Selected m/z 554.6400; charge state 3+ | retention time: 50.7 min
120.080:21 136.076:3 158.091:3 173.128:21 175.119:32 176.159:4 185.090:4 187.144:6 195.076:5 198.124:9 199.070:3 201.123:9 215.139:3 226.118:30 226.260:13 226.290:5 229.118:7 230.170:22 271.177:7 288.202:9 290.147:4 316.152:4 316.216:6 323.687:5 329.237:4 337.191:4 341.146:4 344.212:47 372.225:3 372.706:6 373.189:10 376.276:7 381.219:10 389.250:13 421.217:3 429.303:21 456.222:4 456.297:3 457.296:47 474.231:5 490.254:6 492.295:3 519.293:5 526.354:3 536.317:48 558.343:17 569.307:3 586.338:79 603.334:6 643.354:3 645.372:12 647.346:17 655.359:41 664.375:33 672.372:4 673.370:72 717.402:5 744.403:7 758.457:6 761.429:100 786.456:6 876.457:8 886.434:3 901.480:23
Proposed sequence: [+229.1629]-NLESIDPQFTIR
Certainty: very strong, 99%
Also possible: nothing close
PTMs: a TMT 6/10/11-plex tag on the N-terminus
Formula: C71[13C]4H121N18[15N]O23
Monoisotopic mass: 1660.8987 Da
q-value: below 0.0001
From protein: Leucine-rich repeat and calponin homology domain-containing protein 1 (LRCH1, Q9Y2L9)
Organism: Homo sapiens
Precursor neutral mass: 1660.898 Da
Order not fixed by the main ion series: none
Ions assigned: immonium F at 120.080, y1-NH3 at 158.091, int(SI-CO) at 173.128, y1 at 175.119, int(TI-CO) at 187.144, int(PQ-CO) at 198.124, int(SI) at 201.123, int(TI) at 215.139, int(PQ) at 226.118, int(ID) at 229.118, whole tag at 230.170, y2-NH3 at 271.177, y2 at 288.202, a1 at 316.216, y5-H2O++ at 323.687, int(DPQ) at 341.146, b1 at 344.212, y3-NH3 at 372.225, y6-NH3++ at 372.706, y6++ at 381.219, y3 at 389.250, a2 at 429.303, b2 at 457.296, int(PQFT) at 474.231, y4-NH3 at 519.293, y4 at 536.317, a3 at 558.343, b3-NH3 at 569.307, b3 at 586.338, a4 at 645.372, y5-NH3 at 647.346, b4-H2O at 655.359, y5 at 664.375, b4 at 673.370, y6-NH3 at 744.403, a5 at 758.457, y6 at 761.429, b5 at 786.456, y7 at 876.457, b6 at 901.480

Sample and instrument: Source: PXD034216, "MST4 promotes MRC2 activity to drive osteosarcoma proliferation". Sample source (organism): Homo sapiens. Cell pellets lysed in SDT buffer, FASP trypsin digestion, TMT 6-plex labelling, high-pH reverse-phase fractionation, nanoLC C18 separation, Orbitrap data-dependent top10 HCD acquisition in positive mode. Conditions of this sample: strain: SaOS-2; material: osteosarcoma cells; tmt mix: MST4 overexpression and empty vector control, three replicates each. Protein cleavage by trypsin. Instrument = Orbitrap Fusion; fragmentation = HCD.